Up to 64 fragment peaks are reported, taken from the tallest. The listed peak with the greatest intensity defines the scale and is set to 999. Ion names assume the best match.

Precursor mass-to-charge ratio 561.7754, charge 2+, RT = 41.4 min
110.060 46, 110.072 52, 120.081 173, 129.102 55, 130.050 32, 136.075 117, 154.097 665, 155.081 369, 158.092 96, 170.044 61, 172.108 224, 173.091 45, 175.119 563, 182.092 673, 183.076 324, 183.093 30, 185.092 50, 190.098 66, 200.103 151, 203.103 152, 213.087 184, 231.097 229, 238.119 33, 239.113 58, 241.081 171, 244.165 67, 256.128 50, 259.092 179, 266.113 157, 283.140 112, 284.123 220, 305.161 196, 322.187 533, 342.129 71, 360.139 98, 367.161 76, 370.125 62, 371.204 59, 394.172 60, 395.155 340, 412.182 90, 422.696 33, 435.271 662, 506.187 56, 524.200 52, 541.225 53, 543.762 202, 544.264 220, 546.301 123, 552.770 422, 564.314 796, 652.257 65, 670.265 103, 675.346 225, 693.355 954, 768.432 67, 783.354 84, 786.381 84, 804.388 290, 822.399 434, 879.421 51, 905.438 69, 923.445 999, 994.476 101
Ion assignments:
120.08: imm F
155.08: int. AT-H2O
158.09: y1-NH3
172.11: a2
173.09: int. AT
175.12: y1
182.09: b2-H2O
183.08: b2-NH3
183.09: b2-H2O 13C
200.10: b2
203.10: int. TE-CO
213.09: int. TE-H2O
231.10: int. TE
241.08: int. EE-H2O
259.09: int. EE
283.14: b3-H2O
284.12: b3-NH3
305.16: y2-NH3
322.19: y2
342.13: int. TEE-H2O
360.14: int. TEE
412.18: b4-H2O
435.27: y3
541.23: b5-H2O
546.30: y4-H2O
552.77: prec-H2O^2
564.31: y4
670.27: b6-H2O
675.35: y5-H2O
693.36: y5
783.35: b7-H2O
804.39: y6-H2O
822.40: y6
905.44: y7-H2O
923.45: y7
994.48: y8
ID: QATEEELFR
Est. probability: 0.99
Not ruled out: nothing close
Modifications: none; Calculated monoisotopic mass: 1121.5353 Da; Explained intensity: 78%; Protein match: Probable imidazolonepropionase (AMDHD1, Q96NU7); Residues: 128-136; Organism: Homo sapiens; Observed mass: 1121.536 Da

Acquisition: The origin of the sample is Homo sapiens. Protein digestion was performed with trypsin. Fragmentation by HCD.